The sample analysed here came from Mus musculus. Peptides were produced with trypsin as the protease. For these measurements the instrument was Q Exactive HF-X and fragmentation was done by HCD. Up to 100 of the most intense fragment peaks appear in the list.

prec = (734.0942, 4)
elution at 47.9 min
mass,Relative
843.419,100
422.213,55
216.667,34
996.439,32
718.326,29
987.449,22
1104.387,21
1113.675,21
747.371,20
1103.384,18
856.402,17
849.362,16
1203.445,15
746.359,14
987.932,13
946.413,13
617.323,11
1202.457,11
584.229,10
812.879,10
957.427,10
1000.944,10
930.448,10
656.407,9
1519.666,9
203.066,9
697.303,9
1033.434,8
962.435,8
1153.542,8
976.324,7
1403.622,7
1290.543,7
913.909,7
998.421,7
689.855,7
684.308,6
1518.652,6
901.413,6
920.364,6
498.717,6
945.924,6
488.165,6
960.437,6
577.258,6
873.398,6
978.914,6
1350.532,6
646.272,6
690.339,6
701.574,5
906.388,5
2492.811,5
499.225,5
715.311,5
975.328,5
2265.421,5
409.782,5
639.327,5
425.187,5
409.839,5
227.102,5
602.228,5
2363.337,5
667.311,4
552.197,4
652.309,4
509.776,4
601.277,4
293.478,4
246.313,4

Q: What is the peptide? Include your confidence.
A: GSSNTSDRDLAGELDKDETVPENDQIK (high)

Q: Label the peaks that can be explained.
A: y_5 = 617.323, y_6 = 746.359, y_7 = 843.419, y_7^2 = 422.213, y_24^3 = 901.413, y_25^3 = 930.448, b_9 = 920.364, b_10 = 1033.434, b_13 = 1290.543, b_14 = 1403.622, b_15 = 1518.652, b_18^2 = 945.924, b_19^2 = 996.439, b_24^3 = 849.362, b_19-H2O^2 = 987.449, b_19-NH3^2 = 987.932, int. SD = 203.066, int. PE = 227.102, int. PENDQ = 584.229, b_15 iso1 = 1519.666

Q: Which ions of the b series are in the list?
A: b9, b10, b13, b14, b15, b18, b19 and b24.

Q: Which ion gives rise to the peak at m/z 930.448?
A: m/z 930.448, ion y_25^3, the last 25 residues (SNTSDRDLAGELDKDETVPENDQIK), charge 3+.

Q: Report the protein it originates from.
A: A-kinase anchor protein 1, mitochondrial (Akap1, O08715), residues 281 to 307.